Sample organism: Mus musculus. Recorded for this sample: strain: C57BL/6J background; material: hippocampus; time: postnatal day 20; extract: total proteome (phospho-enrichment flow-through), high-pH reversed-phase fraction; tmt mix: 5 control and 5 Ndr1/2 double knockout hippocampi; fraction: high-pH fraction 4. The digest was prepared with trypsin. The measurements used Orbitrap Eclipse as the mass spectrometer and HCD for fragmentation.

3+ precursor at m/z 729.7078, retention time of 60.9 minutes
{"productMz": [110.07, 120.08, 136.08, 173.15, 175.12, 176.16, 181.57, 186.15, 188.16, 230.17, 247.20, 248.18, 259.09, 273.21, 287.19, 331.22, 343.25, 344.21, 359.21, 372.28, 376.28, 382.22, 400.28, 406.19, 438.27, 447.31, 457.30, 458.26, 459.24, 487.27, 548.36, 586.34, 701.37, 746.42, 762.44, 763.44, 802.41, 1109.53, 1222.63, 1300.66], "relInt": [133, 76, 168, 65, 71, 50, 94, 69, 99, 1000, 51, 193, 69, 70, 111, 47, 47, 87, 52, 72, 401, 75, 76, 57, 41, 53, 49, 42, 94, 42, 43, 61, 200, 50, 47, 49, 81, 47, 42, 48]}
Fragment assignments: {"376.28": "y1", "763.44": "y4", "382.22": "y4++", "1222.63": "y9", "287.19": "b1", "400.28": "b2", "457.30": "b3", "586.34": "b4", "701.37": "b5", "802.41": "b6", "1109.53": "b9", "746.42": "y4-NH3", "372.28": "a2", "136.08": "immonium Y", "230.17": "cleaved tag"}
Best candidate: [+229.1629]-GLGEDTYSGVTDC[+57.0215]ARK[+229.1629] (firm, 99%)
PTMs: a TMT 6/10/11-plex tag on the N-terminus, carbamidomethylation on C13 and a TMT 6/10/11-plex tag on K16 | Error: -1.3 ppm | Share of listed intensity explained: 59% | Backbone bonds with an ion: 10 of 15 | Source protein: Mitochondrial glutamate carrier 2 (Slc25a18, Q9DB41) | Species: Mus musculus | Observed mass: 2186.102 Da